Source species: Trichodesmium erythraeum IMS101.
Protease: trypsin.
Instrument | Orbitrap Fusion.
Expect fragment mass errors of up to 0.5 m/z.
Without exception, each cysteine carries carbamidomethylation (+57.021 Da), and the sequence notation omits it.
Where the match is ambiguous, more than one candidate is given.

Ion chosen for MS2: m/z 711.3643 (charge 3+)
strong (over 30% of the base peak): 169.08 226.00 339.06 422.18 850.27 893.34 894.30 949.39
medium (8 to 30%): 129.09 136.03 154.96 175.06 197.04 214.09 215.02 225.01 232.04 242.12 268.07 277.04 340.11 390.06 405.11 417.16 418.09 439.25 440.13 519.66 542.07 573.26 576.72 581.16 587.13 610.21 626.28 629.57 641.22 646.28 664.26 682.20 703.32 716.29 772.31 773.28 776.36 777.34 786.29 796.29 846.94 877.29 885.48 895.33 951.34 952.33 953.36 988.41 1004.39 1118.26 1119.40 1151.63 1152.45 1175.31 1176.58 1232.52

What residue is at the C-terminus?
Arginine, R.

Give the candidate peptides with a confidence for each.
QIPQITIYGPQPNTYGEGR (confidence 0.99)

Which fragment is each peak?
{"136.03": "imm Y", "175.06": "y1", "214.09": "a2 or y2-H2O", "225.01": "b2-NH3", "232.04": "y2", "242.12": "b2", "339.06": "b3", "418.09": "y4", "581.16": "y5", "664.26": "y6-H2O or b6-NH3", "682.20": "y6", "776.36": "b14^2 or b7-H2O", "796.29": "y7", "893.34": "y8", "1004.39": "y9-NH3"}

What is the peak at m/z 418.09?
Identity of m/z 418.09: y4 - the last 4 residues (GEGR), charge 1+.

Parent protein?
cysteine desulfurase (Tery_4358, Q10WM4), residues 323 to 341.

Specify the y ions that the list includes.
y1, y2, y4, y5, y6, y7 and y8.

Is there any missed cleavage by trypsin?
Count: 0.